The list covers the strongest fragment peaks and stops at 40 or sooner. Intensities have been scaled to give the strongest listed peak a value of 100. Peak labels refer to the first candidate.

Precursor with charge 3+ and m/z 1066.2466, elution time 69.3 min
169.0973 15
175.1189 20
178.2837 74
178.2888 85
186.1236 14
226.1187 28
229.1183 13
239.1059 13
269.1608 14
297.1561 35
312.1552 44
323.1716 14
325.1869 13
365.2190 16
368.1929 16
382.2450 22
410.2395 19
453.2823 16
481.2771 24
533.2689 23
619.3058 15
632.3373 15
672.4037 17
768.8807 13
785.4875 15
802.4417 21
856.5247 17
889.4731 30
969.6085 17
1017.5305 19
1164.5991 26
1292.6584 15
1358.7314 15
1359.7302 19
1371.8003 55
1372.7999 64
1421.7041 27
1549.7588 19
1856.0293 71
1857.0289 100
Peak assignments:
175.1189 → y1
226.1187 → b3
269.1608 → a4
297.1561 → b4
382.2450 → a5
410.2395 → b5
453.2823 → a6
481.2771 → b6
672.4037 → y6
785.4875 → y7
856.5247 → y8
969.6085 → y9
1358.7314 → y26^2
1371.8003 → y13
1372.7999 → y13 isotope
1856.0293 → y18
1857.0289 → y18 isotope
First choice: AGPALAAGC(cam)TMVLKPASQTPFSALALAELAIR, 90%
Mods: carbamidomethylation on C9; Formula: C142H238N38O41S2; Monoisotopic mass: 3195.7148 Da; Share of listed intensity explained: 49%

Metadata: Origin (species): Escherichia coli. Experimental condition: run type: fraction series; strain: K12; material: affinity pull-down eluate from cell lysate; genotype: SPA-tagged nusG; treatment: anti-FLAG pull-down, bait NusG; extract: sulfo-SDA crosslinked tryptic peptides, peptide size exclusion fraction; fraction: SEC fraction 06. Protein cleavage by trypsin. Instrument used: Orbitrap Fusion Lumos.